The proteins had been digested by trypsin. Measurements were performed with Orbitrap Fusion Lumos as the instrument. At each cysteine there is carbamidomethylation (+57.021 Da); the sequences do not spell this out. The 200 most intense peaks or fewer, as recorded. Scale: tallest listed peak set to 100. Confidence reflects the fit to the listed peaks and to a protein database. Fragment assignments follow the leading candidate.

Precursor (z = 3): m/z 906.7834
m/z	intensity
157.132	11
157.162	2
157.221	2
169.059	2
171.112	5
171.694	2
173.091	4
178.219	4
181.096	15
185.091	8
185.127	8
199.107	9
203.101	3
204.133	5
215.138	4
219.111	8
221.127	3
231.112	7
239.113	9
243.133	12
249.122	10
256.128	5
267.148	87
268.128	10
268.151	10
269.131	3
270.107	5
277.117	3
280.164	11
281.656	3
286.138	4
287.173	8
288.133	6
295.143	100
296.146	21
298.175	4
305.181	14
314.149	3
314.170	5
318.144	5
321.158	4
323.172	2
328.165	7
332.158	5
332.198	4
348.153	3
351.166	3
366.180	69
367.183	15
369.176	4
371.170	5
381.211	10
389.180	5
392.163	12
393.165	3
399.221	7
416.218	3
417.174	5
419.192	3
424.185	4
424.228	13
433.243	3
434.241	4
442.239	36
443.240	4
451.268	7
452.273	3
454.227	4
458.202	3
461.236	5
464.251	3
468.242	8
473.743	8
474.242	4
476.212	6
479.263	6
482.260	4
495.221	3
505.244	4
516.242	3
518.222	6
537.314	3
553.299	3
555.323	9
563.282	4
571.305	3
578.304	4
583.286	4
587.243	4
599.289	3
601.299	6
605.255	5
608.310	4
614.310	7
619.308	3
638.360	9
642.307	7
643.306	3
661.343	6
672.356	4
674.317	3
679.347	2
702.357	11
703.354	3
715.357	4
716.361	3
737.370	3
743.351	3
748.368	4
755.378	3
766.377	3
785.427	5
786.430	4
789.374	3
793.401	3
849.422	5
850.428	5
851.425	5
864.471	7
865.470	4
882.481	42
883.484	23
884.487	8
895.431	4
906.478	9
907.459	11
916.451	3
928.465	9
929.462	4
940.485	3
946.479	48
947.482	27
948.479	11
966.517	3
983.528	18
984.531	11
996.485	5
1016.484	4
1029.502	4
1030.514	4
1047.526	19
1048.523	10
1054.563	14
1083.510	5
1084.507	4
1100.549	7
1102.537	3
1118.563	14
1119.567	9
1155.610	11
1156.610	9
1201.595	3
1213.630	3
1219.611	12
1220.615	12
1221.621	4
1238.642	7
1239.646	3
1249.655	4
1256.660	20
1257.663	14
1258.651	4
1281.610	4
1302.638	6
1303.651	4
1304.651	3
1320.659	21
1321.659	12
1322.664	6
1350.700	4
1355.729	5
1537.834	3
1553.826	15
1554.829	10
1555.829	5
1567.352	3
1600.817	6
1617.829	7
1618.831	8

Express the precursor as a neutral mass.
2717.328 Da, the result of (m/z minus 1.00728) times 3.

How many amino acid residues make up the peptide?
Number of residues: 25.

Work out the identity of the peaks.
204.133 → y2
305.181 → y3
442.239 → y4
555.323 → y5
702.357 → y6
849.422 → y7
946.479 → y8
473.743 → y8 2+
1047.526 → y9
1118.563 → y10
1219.611 → y11
1320.659 → y12
1617.829 → y15
295.143 → b2
366.180 → b3
479.263 → b4
608.310 → b5
766.377 → b7
287.173 → y3-H2O
424.228 → y4-H2O
537.314 → y5-H2O
638.360 → y6-CH4SO
785.427 → y7-CH4SO
882.481 → y8-CH4SO
928.465 → y8-H2O
983.528 → y9-CH4SO
1054.563 → y10-CH4SO
1100.549 → y10-H2O
1155.610 → y11-CH4SO
1201.595 → y11-H2O
601.299 → y11-H2O 2+
1256.660 → y12-CH4SO
1302.638 → y12-H2O
1355.729 → y13-CH4SO
1553.826 → y15-CH4SO
748.368 → b7-H2O
895.431 → b8-H2O
996.485 → b9-H2O
1083.510 → b10-H2O
1281.610 → b12-H2O
267.148 → a2
451.268 → a4
157.132 → AL-CO internal
171.112 → PT-CO internal
173.091 → TA internal
181.096 → PT-H2O internal
185.091 → SP internal
185.127 → AL internal
199.107 → PT internal
203.101 → TT internal
215.138 → LE-CO internal
219.111 → FA internal
221.127 → TF-CO internal
231.112 → TF-H2O internal
239.113 → HT internal
243.133 → LE internal
249.122 → TF internal
268.128 → TSP-H2O internal
280.164 → PTV-H2O internal
286.138 → TSP internal
298.175 → PTV internal
314.170 → ALE internal
332.198 → FAL internal
392.163 → PFM[Oxidation] internal
399.221 → PTVT internal
461.236 → FALE internal
505.244 → PFM[Oxidation]I internal
571.305 → PTVTTA internal
642.307 → PFM[Oxidation]IH internal
743.351 → PFM[Oxidation]IHT internal
268.151 → a2 iso1
269.131 → TSP-H2O internal iso1
296.146 → b2 iso1
367.183 → b3 iso1
393.165 → PFM[Oxidation] internal iso1
443.240 → y4 iso1
452.273 → a4 iso1
474.242 → y8 2+ iso1
643.306 → PFM[Oxidation]IH internal iso1
786.430 → y7-CH4SO iso1
850.428 → y7 iso1
851.425 → y7 iso2
883.484 → y8-CH4SO iso1
884.487 → y8-CH4SO iso2
929.462 → y8-H2O iso1
947.482 → y8 iso1
948.479 → y8 iso2
984.531 → y9-CH4SO iso1
1048.523 → y9 iso1
1084.507 → b10-H2O iso1
1119.567 → y10 iso1
1156.610 → y11-CH4SO iso1
1220.615 → y11 iso1
1221.621 → y11 iso2
1257.663 → y12-CH4SO iso1
1303.651 → y12-H2O iso1
1304.651 → y12-H2O iso2
1321.659 → y12 iso1
1322.664 → y12 iso2
1554.829 → y15-CH4SO iso1
1555.829 → y15-CH4SO iso2
1618.831 → y15 iso1

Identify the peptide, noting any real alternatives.
* FFALEGTFTSPTVTTATPFM[Oxidation]IHTGK 0.99